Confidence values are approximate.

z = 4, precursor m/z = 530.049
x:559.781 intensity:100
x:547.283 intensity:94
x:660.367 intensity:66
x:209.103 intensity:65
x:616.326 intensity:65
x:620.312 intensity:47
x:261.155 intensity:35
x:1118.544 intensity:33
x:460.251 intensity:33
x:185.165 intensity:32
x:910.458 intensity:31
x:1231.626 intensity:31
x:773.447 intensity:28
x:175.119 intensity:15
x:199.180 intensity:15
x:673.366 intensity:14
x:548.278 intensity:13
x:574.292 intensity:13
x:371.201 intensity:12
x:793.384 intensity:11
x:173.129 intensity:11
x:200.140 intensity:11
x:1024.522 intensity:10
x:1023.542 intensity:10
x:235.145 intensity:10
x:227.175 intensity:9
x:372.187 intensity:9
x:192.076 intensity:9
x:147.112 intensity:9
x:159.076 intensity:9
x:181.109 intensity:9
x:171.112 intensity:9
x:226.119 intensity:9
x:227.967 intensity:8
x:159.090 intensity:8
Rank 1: AHEEGLRPLDLILISAQNK (99%)
Backbone bonds with an ion: 10 of 18
Residues the ladder does not order: A1-H2, E3-R7, P8-D10, A16-Q17
Peak labels:
* 147.112 = y1
* 159.076 = SA internal
* 171.112 = GL internal
* 181.109 = a2
* 199.180 = LI-CO internal
* 209.103 = b2
* 227.175 = LI internal
* 261.155 = y2
* 371.201 = y3-H2O
* 372.187 = y3-NH3
* 460.251 = y4
* 547.283 = y5
* 559.781 = b10++
* 616.326 = b11++
* 660.367 = y6
* 773.447 = y7
* 793.384 = b7
* 1118.544 = b10
* 1231.626 = b11

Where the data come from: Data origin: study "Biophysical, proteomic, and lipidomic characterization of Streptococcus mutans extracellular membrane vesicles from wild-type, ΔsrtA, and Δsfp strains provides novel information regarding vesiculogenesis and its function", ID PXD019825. The sample analysed here came from Streptococcus mutans serotype C. Sample details: material: cytoplasmic membrane; medium: Terleckyj defined medium; genotype: srtA deletion. The digesting enzyme was trypsin. Which instrument? Q Exactive HF.